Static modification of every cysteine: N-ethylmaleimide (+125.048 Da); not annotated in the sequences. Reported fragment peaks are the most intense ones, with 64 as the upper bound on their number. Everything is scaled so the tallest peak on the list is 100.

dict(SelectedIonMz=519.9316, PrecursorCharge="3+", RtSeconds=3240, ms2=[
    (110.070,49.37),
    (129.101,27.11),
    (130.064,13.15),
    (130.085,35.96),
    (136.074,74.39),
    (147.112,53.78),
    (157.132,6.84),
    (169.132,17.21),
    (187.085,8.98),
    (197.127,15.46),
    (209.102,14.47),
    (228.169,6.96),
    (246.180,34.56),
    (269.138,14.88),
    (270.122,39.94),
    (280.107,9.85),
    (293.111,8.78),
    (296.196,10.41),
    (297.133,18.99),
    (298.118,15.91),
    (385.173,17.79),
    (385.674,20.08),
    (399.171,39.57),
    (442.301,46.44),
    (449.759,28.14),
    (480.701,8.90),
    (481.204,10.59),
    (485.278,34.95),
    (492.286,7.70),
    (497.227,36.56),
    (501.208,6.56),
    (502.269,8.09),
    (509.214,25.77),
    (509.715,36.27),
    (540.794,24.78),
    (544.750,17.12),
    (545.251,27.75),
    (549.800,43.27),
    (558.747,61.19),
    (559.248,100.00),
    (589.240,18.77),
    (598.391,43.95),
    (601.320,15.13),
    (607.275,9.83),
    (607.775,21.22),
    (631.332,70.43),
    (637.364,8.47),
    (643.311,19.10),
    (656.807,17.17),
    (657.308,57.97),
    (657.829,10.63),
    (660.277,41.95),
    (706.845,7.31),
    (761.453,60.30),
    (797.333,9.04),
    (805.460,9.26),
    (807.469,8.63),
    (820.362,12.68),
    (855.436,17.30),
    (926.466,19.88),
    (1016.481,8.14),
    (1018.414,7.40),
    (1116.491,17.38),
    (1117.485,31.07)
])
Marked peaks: nothing assigned
Putative peptide: not identified
Observed mass: 1556.773 Da

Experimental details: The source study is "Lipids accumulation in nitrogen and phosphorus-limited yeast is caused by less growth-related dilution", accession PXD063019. Species in the dataset: Yarrowia lipolytica and Rhodotorula toruloides. Cryomilled cells lysed in SDS, reduced, NEM-alkylated, methanol-chloroform precipitated, UPS2 spiked, LysC/trypsin digested, medium-pH reverse-phase fractionated into 24 fractions; label-free DDA on nLC-1200 with Orbitrap Fusion Lumos, 90-min gradient. Recorded for this sample: strain: IFO0880; material: cells; method: label-free data-dependent acquisition, Orbitrap Fusion Lumos. Digestion enzyme: trypsin. Which fragmentation method? HCD.